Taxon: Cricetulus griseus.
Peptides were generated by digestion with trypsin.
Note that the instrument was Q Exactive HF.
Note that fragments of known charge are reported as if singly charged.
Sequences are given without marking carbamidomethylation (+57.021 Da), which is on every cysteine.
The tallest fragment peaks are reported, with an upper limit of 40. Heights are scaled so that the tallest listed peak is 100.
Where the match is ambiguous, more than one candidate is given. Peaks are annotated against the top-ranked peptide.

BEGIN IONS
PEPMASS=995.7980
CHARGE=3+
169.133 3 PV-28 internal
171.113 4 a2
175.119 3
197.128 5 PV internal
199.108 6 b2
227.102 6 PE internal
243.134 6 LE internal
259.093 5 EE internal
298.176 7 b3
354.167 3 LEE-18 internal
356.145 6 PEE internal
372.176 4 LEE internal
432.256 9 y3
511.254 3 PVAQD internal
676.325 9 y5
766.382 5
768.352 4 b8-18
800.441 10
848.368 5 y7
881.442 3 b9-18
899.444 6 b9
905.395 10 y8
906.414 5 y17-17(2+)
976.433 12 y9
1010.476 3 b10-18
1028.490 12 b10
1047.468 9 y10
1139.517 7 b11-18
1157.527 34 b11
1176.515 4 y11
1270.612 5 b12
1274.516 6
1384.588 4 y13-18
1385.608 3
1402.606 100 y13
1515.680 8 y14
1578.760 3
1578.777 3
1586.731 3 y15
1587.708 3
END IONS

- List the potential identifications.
  TPVAQDSSLEELEALPEEAAGGDEDREK, confident

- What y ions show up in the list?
  y3, y5, y7, y8, y9, y10, y11, y13, y14 and y15.

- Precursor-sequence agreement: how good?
  The theoretical value, m/z 995.7984, yields a relative error of -0.4 ppm.

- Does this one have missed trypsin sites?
  The enzyme failed to cut after R26, giving a count of 1.